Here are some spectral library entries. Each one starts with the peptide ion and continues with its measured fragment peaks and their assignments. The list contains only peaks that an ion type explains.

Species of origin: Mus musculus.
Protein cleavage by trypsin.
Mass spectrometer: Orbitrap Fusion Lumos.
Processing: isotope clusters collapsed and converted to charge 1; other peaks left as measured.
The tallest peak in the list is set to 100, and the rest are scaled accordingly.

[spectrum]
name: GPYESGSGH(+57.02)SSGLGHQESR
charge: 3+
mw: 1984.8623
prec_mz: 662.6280
      m/z        RA       ion
-----------------------------
  127.086        13        a2
  136.076        11    imm. Y
  155.081        14        b2
  262.150         6        y2
  290.149         5        a3
  318.143        10        b3
  419.192         4        a4
  447.186         6        b4
  626.294         3     y11++
  713.330         3        y6
  862.867         3     b17++
  883.433         2        y8
  970.467         2        y9
 1057.499         3       y10
 1308.599         8       y12
 1395.628         6       y13
 1452.653        45       y14
 1521.671        15   y15-H2O
 1539.687       100       y15
 1650.719        15   y16-H2O
 1668.729        82       y16
 1813.776         7   y17-H2O
 1831.792        81       y17
P(correct): 90%